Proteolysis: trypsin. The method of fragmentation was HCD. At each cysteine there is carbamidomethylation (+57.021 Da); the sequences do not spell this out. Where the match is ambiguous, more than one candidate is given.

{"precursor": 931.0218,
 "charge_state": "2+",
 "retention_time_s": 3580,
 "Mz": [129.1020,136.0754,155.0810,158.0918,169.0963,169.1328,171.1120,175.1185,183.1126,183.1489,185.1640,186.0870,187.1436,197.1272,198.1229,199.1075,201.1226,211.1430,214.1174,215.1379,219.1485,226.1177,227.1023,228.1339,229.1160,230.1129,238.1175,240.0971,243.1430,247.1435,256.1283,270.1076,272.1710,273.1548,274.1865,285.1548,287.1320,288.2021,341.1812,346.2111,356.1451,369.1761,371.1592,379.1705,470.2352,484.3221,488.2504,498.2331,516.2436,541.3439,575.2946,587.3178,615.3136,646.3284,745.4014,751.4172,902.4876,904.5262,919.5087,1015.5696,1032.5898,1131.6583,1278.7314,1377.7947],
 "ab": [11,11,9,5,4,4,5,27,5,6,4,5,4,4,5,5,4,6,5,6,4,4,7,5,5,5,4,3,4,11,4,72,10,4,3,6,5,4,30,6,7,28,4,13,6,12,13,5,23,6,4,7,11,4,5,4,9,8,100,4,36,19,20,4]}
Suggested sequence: LTPGDVFVIPAGH(ox)PVAVR
Confidence in the match: more likely than not
Alternatives: none
Fragment annotation: {"y9": 919.5087, "int(PGD)": 270.1076, "y10": 1032.5898, "int(PGDV)": 369.1761, "y1": 175.1185, "int(PGDVF)": 516.2436, "y12": 1278.7314, "y11": 1131.6583, "int(PAGH(ox))": 379.1705, "int(PGDVFV)": 615.3136, "y9-NH3": 902.4876, "b2": 215.1379, "y5": 541.3439, "int(VFV)": 346.2111, "y1-NH3": 158.0918, "b2-H2O": 197.1272, "int(PAG)": 226.1177, "int(TPG)": 256.1283, "int(PAGH(ox)PV)": 575.2946, "y7": 751.4172, "a2": 187.1436, "y10-NH3": 1015.5696, "y13": 1377.7947, "int(TPG-H2O)": 238.1175, "y2": 274.1865}